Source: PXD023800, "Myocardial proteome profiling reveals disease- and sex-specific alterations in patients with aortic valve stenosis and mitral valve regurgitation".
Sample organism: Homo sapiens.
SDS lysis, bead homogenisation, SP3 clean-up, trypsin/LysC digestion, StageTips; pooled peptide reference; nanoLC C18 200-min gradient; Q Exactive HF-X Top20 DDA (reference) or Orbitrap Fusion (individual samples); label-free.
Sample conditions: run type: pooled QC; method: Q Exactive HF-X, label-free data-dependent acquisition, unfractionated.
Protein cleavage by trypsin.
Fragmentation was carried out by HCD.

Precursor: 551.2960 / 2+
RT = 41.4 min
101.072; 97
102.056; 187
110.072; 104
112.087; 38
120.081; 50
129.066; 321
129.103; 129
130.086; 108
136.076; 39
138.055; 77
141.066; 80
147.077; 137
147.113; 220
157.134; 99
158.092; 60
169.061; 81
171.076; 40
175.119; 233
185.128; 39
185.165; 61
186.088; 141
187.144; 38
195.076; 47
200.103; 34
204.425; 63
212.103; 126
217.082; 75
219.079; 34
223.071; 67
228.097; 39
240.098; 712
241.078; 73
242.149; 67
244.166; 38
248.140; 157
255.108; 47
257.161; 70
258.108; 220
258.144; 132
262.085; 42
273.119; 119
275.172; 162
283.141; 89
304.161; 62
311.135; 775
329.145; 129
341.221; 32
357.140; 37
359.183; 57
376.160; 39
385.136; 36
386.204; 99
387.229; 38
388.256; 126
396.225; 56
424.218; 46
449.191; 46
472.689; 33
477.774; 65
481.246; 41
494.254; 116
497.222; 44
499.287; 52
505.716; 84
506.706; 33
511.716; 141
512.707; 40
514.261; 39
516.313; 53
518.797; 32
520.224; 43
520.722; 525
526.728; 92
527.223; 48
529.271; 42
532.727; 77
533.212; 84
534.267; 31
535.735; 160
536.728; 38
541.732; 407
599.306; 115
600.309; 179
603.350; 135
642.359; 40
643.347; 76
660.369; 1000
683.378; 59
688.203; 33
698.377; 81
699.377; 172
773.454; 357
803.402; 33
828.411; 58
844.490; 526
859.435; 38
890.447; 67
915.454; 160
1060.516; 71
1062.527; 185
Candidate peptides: {"EQALGSQLQK": "90%"}
Molecular formula: C46H80N14O17
Protein: Myosin-7 (MYH7, P12883)
Position in protein: 1097-1106
Species: Homo sapiens
Measured neutral mass: 1100.577 Da
Residues whose order the peaks leave open: E1-Q2
Assignments: 660.369 = y6, 311.135 = b3-H2O, 240.098 = b2-H2O, 844.490 = y8, 773.454 = y7, 147.113 = y1, 258.108 = b2, 102.056 = a1, 275.172 = y2, 603.350 = y5, 258.144 = y2-NH3, 129.103 = y1-H2O, 329.145 = b3, 388.256 = y3, 273.119 = int(GSQ), 130.086 = y1-NH3, 386.204 = int(LGSQ), 157.134 = int(AL-CO), 101.072 = immonium Q, 643.347 = y6-NH3, 257.161 = y2-H2O, 242.149 = int(QL), 477.774 = y9-H2O++, 516.313 = y4, 499.287 = y4-NH3, 255.108 = int(GSQ-H2O), 424.218 = b4-H2O, 481.246 = b5-H2O, 642.359 = y6-H2O, 185.128 = int(AL), 387.229 = y7++, 200.103 = int(QA)